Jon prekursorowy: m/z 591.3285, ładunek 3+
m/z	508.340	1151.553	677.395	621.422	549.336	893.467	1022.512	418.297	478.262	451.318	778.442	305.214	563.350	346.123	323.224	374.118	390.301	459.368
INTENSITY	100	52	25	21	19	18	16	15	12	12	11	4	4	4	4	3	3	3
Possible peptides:
  [+304.2071]-IMQTDEEIGK[+304.2071] (prob. 99%)
Modified residues: a TMTpro tag on the N-terminus and a TMTpro tag on K10 | Calculated monoisotopic mass: 1770.9683 Da | Cleavages seen: 9 of 9 | Protein match: Dr1-associated corepressor (DRAP1, Q14919) | Taxon: Homo sapiens
Identified fragments: 451.32 is y1, 508.34 is y2, 621.42 is y3, 418.30 is b1, 549.34 is b2, 677.40 is b3, 778.44 is b4, 893.47 is b5, 1022.51 is b6, 1151.55 is b7, 390.30 is a1, 346.12 is internal TDE, 374.12 is internal DEE, 305.21 is intact tag

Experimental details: The sample material stems from Homo sapiens. The study asks how cancer-associated fibroblasts make EML4-ALK-driven non-small cell lung cancer cells resistant to ALK kinase inhibitors. Cell-type-specific labelling with amino acid precursors (CTAP) was combined with TMTpro 16-plex expression proteomics to compare cancer cells in monoculture and in coculture with fibroblasts, treated with vehicle (DMSO) or an ALK inhibitor, with 4 replicates each. All runs here are high-pH fractions of one multiplexed pool. Recorded for this sample: run type: fraction series; extract: whole proteome (no phospho-enrichment); tmt channels: vehicle (DMSO) or ALK inhibitor (AL1), monoculture or coculture with fibroblasts, 4 replicates each; fraction: 12. The digest was prepared with trypsin. Data acquired on Q Exactive.